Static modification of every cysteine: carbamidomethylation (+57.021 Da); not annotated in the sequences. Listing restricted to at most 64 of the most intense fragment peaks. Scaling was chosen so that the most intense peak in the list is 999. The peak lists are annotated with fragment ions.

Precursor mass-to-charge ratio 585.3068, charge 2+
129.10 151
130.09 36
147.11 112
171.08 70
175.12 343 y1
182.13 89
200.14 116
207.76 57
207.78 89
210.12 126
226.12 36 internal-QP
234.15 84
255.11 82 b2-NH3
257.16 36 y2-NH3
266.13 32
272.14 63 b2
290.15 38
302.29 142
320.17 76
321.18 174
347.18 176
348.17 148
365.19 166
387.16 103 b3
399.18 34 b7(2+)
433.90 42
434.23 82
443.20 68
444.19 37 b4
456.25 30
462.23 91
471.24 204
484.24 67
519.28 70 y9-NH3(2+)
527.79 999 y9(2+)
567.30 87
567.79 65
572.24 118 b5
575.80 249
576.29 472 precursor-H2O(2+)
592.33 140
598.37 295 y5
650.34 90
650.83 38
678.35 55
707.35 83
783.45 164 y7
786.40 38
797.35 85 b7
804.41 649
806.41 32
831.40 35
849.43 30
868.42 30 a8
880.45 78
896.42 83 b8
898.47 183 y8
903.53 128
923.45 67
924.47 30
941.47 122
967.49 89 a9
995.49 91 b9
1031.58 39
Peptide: DRDGQPQVVR [99%]
Explained intensity: 43%
Bond coverage: 8 of 9
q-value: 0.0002
Source protein: Tenascin-X (TNXB, P22105)
Location: 3202-3211
Species: Homo sapiens
Probable second peptide in the scan: QVHPDTGISSK (2+, m/z 584.80): 147.11 y1, 234.15 y2, 321.18 y3, 365.19 b3, 592.33 y6, 707.35 y7, 804.41 y8, 941.47 y9

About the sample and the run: The specimen is from Homo sapiens. Sample details: material: sural nerve. Digestion protease: trypsin. Run on Q Exactive HF, fragmented with HCD.